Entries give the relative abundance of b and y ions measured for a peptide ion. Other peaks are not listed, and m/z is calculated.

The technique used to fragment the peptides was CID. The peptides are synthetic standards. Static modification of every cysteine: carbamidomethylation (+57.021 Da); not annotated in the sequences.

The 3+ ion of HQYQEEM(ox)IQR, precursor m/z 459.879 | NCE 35
• 152.09; 1 [y2++]
• 175.12; 29 [y1]
• 208.63; 6 [y3++]
• 215.10; 1 [b3++]
• 266.12; 9 [b2]
• 279.13; 29 [b4++]
• 282.15; 25 [y4++]
• 303.18; 54 [y2]
• 343.65; 42 [b5++]
• 346.67; 28 [y5++]
• 408.17; 46 [b6++]
• 411.19; 17 [y6++]
• 416.26; 78 [y3]
• 429.19; 24 [b3]
• 475.22; 3 [y7++]
• 481.69; 48 [b7++]
• 538.23; 55 [b8++]
• 556.76; 3 [y8++]
• 557.25; 56 [b4]
• 563.30; 100 [y4]
• 602.26; 61 [b9++]
• 620.78; 1 [y9++]
• 686.29; 42 [b5]
• 692.34; 29 [y5]
• 815.33; 14 [b6]
• 821.38; 15 [y6]
• 949.44; 1 [y7]
• 962.37; 14 [b7]
• 1075.45; 1 [b8]

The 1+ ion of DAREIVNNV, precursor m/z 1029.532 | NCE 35
• 343.17; 1 [b3]
• 445.24; 1 [y4]
• 472.22; 2 [b4]
• 558.32; 1 [y5]
• 585.30; 1 [b5]
• 684.37; 2 [b6]
• 798.41; 6 [b7]
• 843.47; 3 [y7]
• 912.45; 7 [b8]
• 914.51; 100 [y8]

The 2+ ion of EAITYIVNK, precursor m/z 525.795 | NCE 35
• 201.09; 8 [b2]
• 237.16; 1 [y4++]
• 261.16; 28 [y2]
• 314.17; 10 [b3]
• 360.22; 60 [y3]
• 369.21; 10 [y6++]
• 415.22; 5 [b4]
• 425.76; 20 [y7++]
• 461.27; 2 [y8++]
• 473.31; 100 [y4]
• 578.28; 2 [b5]
• 636.37; 81 [y5]
• 691.37; 5 [b6]
• 737.42; 79 [y6]
• 790.43; 4 [b7]
• 850.50; 16 [y7]
• 904.48; 2 [b8]
• 921.54; 1 [y8]

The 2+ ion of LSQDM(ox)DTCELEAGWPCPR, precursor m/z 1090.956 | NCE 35
• 432.20; 2 [y3]
• 444.21; 2 [b4]
• 529.26; 100 [y4]
• 591.24; 1 [b5]
• 607.78; 1 [y10++]
• 706.27; 4 [b6]
• 715.33; 23 [y5]
• 772.36; 53 [y6]
• 807.32; 2 [b7]
• 843.39; 54 [y7]
• 869.36; 1 [y14++]
• 926.87; 1 [y15++]
• 967.35; 3 [b8]
• 972.44; 27 [y8]
• 990.90; 8 [y16++]
• 1034.41; 2 [y17++]
• 1085.52; 3 [y9]
• 1096.39; 2 [b9]
• 1209.48; 11 [b10]
• 1214.56; 10 [y10]
• 1338.52; 17 [b11]
• 1374.59; 11 [y11]
• 1409.56; 14 [b12]
• 1466.58; 11 [b13]
• 1475.64; 8 [y12]
• 1590.67; 6 [y13]
• 1652.66; 43 [b14]
• 1737.70; 3 [y14]
• 1749.71; 1 [b15]
• 1852.73; 2 [y15]
• 1909.74; 3 [b16]

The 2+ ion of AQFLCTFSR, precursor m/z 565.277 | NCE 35
• 175.12; 1 [y1]
• 200.10; 25 [b2]
• 262.15; 6 [y2]
• 335.65; 1 [y5++]
• 347.17; 21 [b3]
• 392.19; 1 [y6++]
• 409.22; 7 [y3]
• 460.26; 15 [b4]
• 465.73; 10 [y7++]
• 510.27; 18 [y4]
• 529.76; 3 [y8++]
• 620.29; 6 [b5]
• 670.30; 39 [y5]
• 721.33; 3 [b6]
• 783.38; 39 [y6]
• 868.40; 6 [b7]
• 930.45; 100 [y7]
• 955.43; 3 [b8]
• 1058.51; 1 [y8]

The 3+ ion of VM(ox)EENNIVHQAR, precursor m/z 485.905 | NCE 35
• 175.12; 1 [y1]
• 187.61; 1 [y3++]
• 246.16; 2 [y2]
• 247.11; 8 [b2]
• 256.14; 5 [y4++]
• 305.67; 6 [y5++]
• 362.22; 2 [y6++]
• 374.21; 6 [y3]
• 376.15; 4 [b3]
• 419.24; 3 [y7++]
• 476.26; 11 [y8++]
• 505.20; 1 [b4]
• 511.27; 24 [y4]
• 540.78; 13 [y9++]
• 541.75; 3 [b9++]
• 605.30; 100 [y10++]
• 605.78; 78 [b10++]
• 610.34; 20 [y5]
• 619.24; 1 [b5]
• 641.30; 1 [b11++]
• 678.82; 45 [y11++]
• 723.43; 1 [y6]
• 733.28; 14 [b6]
• 837.47; 1 [y7]
• 846.37; 4 [b7]
• 945.43; 1 [b8]
• 951.51; 1 [y8]
• 1080.55; 1 [y9]
• 1082.49; 1 [b9]

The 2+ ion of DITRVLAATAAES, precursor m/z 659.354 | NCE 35
• 229.12; 2 [b2]
• 235.09; 2 [y2]
• 306.13; 4 [y3]
• 330.17; 1 [b3]
• 377.17; 9 [y4]
• 385.23; 3 [b7++]
• 420.75; 1 [b8++]
• 471.27; 6 [b9++]
• 478.21; 17 [y5]
• 486.27; 4 [b4]
• 494.77; 2 [y10++]
• 506.79; 8 [b10++]
• 542.31; 22 [b11++]
• 545.30; 9 [y11++]
• 549.25; 12 [y6]
• 585.34; 11 [b5]
• 606.83; 100 [b12++]
• 620.29; 9 [y7]
• 698.42; 15 [b6]
• 733.37; 2 [y8]
• 769.46; 13 [b7]
• 832.44; 8 [y9]
• 840.49; 27 [b8]
• 941.54; 23 [b9]
• 988.54; 2 [y10]
• 1012.58; 14 [b10]
• 1083.62; 10 [b11]
• 1089.59; 1 [y11]
• 1212.66; 1 [b12]

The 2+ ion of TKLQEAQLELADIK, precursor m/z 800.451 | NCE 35
• 230.15; 4 [b2]
• 260.20; 19 [y2]
• 343.23; 15 [b3]
• 375.22; 12 [y3]
• 400.22; 1 [b7++]
• 401.24; 1 [y7++]
• 446.26; 11 [y4]
• 471.29; 6 [b4]
• 521.28; 2 [b9++]
• 559.34; 28 [y5]
• 565.31; 4 [y10++]
• 600.34; 13 [b5]
• 613.34; 2 [b11++]
• 629.34; 1 [y11++]
• 670.86; 13 [b12++]
• 671.37; 18 [b6]
• 685.88; 5 [y12++]
• 688.39; 25 [y6]
• 727.40; 3 [b13++]
• 749.93; 10 [y13++]
• 912.51; 26 [b8]
• 929.53; 23 [y8]
• 1000.57; 64 [y9]
• 1041.56; 26 [b9]
• 1129.61; 56 [y10]
• 1154.64; 13 [b10]
• 1225.68; 24 [b11]
• 1257.67; 46 [y11]
• 1340.71; 100 [b12]
• 1370.75; 82 [y12]
• 1453.79; 26 [b13]

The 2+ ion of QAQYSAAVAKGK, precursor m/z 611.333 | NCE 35
• 200.10; 9 [b2]
• 204.13; 20 [y2]
• 287.19; 1 [y6++]
• 322.71; 1 [y7++]
• 328.16; 17 [b3]
• 332.23; 17 [y3]
• 366.22; 1 [y8++]
• 403.27; 54 [y4]
• 447.76; 11 [y9++]
• 491.22; 7 [b4]
• 502.33; 44 [y5]
• 511.79; 23 [y10++]
• 538.28; 30 [b11++]
• 547.30; 15 [y11++]
• 573.37; 42 [y6]
• 578.26; 3 [b5]
• 644.41; 50 [y7]
• 649.29; 3 [b6]
• 720.33; 5 [b7]
• 731.44; 100 [y8]
• 819.40; 13 [b8]
• 890.44; 10 [b9]
• 894.50; 84 [y9]
• 1018.53; 7 [b10]
• 1022.56; 55 [y10]
• 1075.55; 6 [b11]
• 1093.60; 11 [y11]